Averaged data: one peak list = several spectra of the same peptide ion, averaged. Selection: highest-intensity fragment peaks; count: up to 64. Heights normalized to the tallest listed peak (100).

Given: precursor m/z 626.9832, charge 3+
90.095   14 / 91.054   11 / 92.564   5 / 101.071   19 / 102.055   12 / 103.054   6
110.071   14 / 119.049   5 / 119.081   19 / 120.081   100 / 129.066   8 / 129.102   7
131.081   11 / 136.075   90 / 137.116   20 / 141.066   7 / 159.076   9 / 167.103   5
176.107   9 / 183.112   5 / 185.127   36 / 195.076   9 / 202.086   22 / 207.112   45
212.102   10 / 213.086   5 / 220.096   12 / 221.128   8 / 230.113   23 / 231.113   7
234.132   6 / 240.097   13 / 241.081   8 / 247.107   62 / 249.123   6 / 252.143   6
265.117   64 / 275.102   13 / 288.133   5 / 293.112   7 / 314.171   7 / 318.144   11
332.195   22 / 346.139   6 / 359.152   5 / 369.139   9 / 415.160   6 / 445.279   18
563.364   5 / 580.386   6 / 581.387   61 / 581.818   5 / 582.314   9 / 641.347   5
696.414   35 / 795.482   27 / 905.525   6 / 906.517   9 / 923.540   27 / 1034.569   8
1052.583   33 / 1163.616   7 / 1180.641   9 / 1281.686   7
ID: EYASFTQEQVDK[+8.0142]IFR[+10.0083]
Probability: 99%
Molecular formula: C72[13C]12H125N15[15N]6O27
Theoretical neutral mass: 1877.9278 Da
Intensity explained: 67%
Cleavages seen: 11 of 14
Stretches of unproven order: E1-Y2, A3-F5
Identified fragments:
101.07 → imm. Q
102.06 → a1
120.08 → imm. F
131.08 → int(AS-28)
136.08 → imm. Y
141.07 → int(AS-18)
159.08 → int(AS)
185.13 → y1
212.10 → int(TQ-18)
221.13 → int(FT-28)
230.11 → int(TQ)
231.11 → int(FT-18)
249.12 → int(FT)
252.14 → int(DK[+8.0142])
265.12 → a2
275.10 → b2-18
293.11 → b2
332.20 → y2
346.14 → b3-18
359.15 → int(TQE)
445.28 → y3
581.39 → y4
581.82 → y9-18(2+)
582.31 → y9-17(2+)
641.35 → y10(2+)
696.41 → y5
795.48 → y6
905.53 → y7-18
906.52 → y7-17
923.54 → y7
1034.57 → y8-18
1052.58 → y8
1163.62 → y9-17
1180.64 → y9
1281.69 → y10

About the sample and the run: Biological source: Escherichia coli. Fragmentation was done with HCD.